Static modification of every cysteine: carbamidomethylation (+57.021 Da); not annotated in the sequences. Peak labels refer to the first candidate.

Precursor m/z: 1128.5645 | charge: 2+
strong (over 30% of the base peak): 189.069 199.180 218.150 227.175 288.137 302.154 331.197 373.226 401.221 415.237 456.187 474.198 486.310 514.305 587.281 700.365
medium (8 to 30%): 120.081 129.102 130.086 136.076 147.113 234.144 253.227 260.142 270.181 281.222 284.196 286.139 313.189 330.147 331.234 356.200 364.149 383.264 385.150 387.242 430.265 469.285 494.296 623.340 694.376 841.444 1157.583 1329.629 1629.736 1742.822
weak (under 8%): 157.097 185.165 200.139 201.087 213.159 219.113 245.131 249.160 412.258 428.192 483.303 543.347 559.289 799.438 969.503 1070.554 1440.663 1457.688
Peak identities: 147.11 y(1)+ | 218.15 y(2)+ | 331.23 y(3)+ | 494.30 y(4)+ | 623.34 y(5)+ | 694.38 y(6)+ | 841.44 y(7)+ | 969.50 y(8)+ | 1070.55 y(9)+ | 1157.58 y(10)+ | 1329.63 y(12)+ | 1457.69 y(13)+ | 1629.74 y(15)+ | 1742.82 y(16)+ | 227.18 b(2)+ | 415.24 b(4)+ | 514.31 b(5)+ | 799.44 b(8)+ | 129.10 y(1)-H2O+ | 130.09 y(1)-NH3+ | 200.14 y(2)-H2O+ | 1440.66 y(13)-NH3+ | 199.18 a(2)+ | 387.24 a(4)+ | 486.31 a(5)+ | 270.18 internal-GVI | 286.14 internal-IGD | 288.14 internal-MGV | 302.15 internal-IMG | 364.15 internal-AEY | 401.22 internal-IMGV | 120.08 F immonium | 136.08 Y immonium
Rank 1: LIMGVIGDQGDSTQFAEYIAK, 0.99
PTMs: none | Formula: C100H158N24O33S | Calculated monoisotopic mass: 2255.1144 Da | Mass error: +0.0 ppm | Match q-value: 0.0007 | Observed mass: 2255.114 Da | Order not fixed by the main ion series: M3-G4, G7-D8, G10-D11

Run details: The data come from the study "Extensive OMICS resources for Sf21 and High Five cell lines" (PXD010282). Species in the dataset: Spodoptera frugiperda and Trichoplusia ni. Sample details: strain: Sf21; material: cells; extract: tryptic peptides, high pH reversed-phase prefractionated; method: MaxQuant Andromeda peak list, HCD FTMS. Digestion enzyme: trypsin. The software merged each recognised isotope cluster into one peak at charge 1.